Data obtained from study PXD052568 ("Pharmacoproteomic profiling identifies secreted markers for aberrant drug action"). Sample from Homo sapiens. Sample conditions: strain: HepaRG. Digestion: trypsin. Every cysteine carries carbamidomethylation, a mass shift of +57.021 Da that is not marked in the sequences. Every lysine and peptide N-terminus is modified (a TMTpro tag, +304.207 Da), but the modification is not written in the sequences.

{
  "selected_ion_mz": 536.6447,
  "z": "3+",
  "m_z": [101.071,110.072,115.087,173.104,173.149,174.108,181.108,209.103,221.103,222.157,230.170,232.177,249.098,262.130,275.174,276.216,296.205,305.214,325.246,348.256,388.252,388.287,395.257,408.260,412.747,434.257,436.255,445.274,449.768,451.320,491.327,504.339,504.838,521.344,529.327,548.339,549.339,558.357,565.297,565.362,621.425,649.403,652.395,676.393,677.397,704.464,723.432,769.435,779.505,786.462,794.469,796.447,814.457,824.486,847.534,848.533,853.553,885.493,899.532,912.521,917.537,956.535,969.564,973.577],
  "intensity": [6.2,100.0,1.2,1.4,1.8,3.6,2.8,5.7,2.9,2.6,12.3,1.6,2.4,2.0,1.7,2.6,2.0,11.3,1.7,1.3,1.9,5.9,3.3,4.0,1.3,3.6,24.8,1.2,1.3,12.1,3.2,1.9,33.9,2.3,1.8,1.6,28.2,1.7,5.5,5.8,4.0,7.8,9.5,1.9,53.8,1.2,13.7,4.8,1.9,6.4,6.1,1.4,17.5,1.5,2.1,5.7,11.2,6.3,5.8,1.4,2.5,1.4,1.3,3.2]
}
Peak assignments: 101.071: imm(Q); 110.072: imm(H); 181.108: internal HA-CO; 209.103: internal HA; 305.214: whole tag; 408.260: a1; 436.255: b1; 451.320: y1; 521.344: a2; 548.339: y2-NH3; 549.339: b2; 565.362: y2; 649.403: a3; 652.395: y3; 677.397: b3; 723.432: y4; 786.462: a4; 794.469: y5; 796.447: b4-H2O; 814.457: b4; 885.493: b5; 956.535: b6
Matches:
- MLQHAASNK [secure]
Modifications: only the fixed ones; Molecular formula: C57[13C]14H120N16[15N]4O19S; Share of listed intensity explained: 68%; Bond coverage: 8 of 8; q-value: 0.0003; Source protein: Ras GTPase-activating-like protein IQGAP1 (IQGAP1, P46940); Precursor neutral mass: 1606.912 Da; Stretches of unproven order: none